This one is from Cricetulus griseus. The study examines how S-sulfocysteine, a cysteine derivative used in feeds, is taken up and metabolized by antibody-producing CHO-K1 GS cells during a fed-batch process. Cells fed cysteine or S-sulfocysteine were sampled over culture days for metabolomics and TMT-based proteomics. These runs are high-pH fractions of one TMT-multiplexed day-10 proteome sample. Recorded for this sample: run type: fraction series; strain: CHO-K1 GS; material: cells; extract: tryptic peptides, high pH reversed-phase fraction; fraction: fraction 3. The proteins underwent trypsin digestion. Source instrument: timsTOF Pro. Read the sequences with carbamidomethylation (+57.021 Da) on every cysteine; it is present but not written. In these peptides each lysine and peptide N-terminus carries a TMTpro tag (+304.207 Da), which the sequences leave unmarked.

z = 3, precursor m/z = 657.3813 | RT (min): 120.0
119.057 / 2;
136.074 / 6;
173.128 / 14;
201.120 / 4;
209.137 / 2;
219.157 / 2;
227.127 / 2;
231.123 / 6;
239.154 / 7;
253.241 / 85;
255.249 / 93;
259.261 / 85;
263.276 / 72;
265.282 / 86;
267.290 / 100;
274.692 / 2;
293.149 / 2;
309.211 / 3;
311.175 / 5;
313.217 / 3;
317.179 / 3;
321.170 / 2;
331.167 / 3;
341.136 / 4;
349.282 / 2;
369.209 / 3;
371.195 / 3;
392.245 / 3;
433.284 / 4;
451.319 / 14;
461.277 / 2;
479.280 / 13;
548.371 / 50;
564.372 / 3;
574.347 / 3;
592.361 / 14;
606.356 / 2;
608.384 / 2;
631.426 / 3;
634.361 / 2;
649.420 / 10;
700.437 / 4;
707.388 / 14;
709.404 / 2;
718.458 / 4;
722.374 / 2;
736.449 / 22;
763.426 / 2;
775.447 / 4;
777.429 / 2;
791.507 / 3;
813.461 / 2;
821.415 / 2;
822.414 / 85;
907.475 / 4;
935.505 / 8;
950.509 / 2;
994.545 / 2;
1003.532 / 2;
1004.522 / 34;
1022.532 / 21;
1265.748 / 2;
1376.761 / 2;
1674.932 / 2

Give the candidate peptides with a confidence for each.
SSLDDISLVSTPK
Confidence: very strong, 99%

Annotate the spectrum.
822.41: b5; 548.37: y2; 1004.52: b7-H2O; 736.45: y4; 1022.53: b7; 707.39: b4; 451.32: y1; 592.36: b3; 479.28: b2; 649.42: y3; 935.51: b6; 564.37: a3; 392.25: b1; 574.35: b3-H2O; 274.69: y2++

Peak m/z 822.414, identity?
m/z 822.414 is due to b5, that is, the first 5 residues (SSLDD), charge 1+.